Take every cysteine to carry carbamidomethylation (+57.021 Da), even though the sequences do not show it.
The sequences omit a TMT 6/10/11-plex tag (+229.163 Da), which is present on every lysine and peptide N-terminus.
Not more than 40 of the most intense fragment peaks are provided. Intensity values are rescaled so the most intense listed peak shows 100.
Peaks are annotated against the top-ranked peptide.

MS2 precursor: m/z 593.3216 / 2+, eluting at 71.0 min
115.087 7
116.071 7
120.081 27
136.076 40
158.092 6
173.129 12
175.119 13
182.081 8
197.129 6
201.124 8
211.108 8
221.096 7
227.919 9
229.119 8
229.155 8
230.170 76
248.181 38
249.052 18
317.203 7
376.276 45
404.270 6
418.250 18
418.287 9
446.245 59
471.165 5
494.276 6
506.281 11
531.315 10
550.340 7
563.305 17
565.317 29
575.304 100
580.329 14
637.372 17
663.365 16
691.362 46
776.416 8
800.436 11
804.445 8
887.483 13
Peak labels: y1 (182.08); b2 (506.28); b3 (563.31); b4 (691.36); b5 (804.45); b6-18 (887.48); a4 (663.37); Imm-F (120.08); Imm-Y (136.08); cleaved tag (230.17)
Call: FEGQITVY
Conf.: secure
Mods: only the fixed ones
Chemical formula: C53[13C]4H85N10[15N]O16
Precursor mass error: +0.5 ppm
Explained intensity: 34%
Backbone bonds with an ion: 5 of 7
Source protein: Adenylyltransferase and sulfurtransferase MOCS3 (MOCS3, O95396)
Organism: Homo sapiens
Termini: one end was not made by the enzyme
Residues the ladder does not order: F1-E2, T6-V7

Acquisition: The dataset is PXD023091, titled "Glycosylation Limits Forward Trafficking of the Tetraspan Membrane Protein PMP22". Sampled organism(s): Homo sapiens. enzyme=trypsin. The spectra were recorded with HCD fragmentation.